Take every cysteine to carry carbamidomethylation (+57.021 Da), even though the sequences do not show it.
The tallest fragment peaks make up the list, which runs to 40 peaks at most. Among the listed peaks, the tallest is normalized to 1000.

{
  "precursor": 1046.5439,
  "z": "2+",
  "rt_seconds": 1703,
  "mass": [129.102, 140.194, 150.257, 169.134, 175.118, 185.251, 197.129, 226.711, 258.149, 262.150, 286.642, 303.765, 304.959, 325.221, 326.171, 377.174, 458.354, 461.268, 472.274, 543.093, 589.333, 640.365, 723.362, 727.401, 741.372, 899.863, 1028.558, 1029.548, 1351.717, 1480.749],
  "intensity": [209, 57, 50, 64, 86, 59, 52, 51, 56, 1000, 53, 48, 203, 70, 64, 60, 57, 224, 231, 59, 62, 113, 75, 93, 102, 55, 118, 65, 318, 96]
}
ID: ASEPVKEPVQTAQSPAPVEK (highly likely, 90%)
PTMs: none; Elemental formula: C91H150N24O32; Calculated monoisotopic mass: 2091.0848 Da; Matched intensity: 37%; Cleavages seen: 5 of 19; Protein match: SR-related and CTD-associated factor 8 (Scaf8, Q6DID3); Location: 604-623; Protein's organism: Mus musculus; Order not shown by the fragments: A1-K6, P8-Q13, P15-A16, P17-K20
Fragment annotation: y4 472.274, y6 640.365, y7 727.401, y13 1351.717, y14 1480.749, b7 741.372, y1-H2O 129.102, y2-H2O 258.149, b7-H2O 723.362, int PVK 325.221, int EPV 326.171

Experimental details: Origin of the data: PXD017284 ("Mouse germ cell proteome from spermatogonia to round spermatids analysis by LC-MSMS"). The biological material was derived from Mus musculus. The sample: material: male germ cells; fraction: fraction 1. The peptides come from proteins digested with trypsin. Precursors were fragmented using HCD; instrument: Q Exactive HF.